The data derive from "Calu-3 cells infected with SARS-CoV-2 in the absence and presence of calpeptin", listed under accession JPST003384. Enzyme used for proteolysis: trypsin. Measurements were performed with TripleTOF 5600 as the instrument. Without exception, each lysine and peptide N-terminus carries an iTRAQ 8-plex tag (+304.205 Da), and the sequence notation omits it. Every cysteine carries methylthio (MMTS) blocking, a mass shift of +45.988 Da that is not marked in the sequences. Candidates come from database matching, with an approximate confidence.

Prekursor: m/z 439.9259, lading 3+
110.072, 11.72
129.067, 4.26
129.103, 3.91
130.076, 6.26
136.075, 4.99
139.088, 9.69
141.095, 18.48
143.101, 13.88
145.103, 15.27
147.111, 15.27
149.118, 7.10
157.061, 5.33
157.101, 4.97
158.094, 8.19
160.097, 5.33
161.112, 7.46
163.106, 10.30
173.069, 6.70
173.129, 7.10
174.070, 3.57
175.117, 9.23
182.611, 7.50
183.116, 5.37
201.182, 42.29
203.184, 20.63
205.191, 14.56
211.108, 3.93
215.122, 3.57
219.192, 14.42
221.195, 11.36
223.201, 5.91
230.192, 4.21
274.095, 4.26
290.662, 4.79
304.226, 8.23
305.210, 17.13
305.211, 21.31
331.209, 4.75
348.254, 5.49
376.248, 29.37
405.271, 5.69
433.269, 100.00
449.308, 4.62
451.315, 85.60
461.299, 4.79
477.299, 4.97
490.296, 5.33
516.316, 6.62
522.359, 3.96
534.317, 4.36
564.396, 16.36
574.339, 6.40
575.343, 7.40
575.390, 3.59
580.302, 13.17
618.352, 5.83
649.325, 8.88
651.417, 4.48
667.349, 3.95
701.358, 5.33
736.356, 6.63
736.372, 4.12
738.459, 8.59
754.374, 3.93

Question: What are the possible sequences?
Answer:
* AGM[Oxidation]SSLK, probability 99%

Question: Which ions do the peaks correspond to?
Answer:
y1	451.315
y2	564.396
y4	738.459
b1	376.248
b2	433.269
b3	580.302
b5	754.374
b4-H2O	649.325
b5-H2O	736.356
a1	348.254
a2	405.271
whole tag	305.211

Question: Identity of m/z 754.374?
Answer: The signal at m/z 754.374 is annotated b5: the first 5 residues (AGMSS), charge 1+.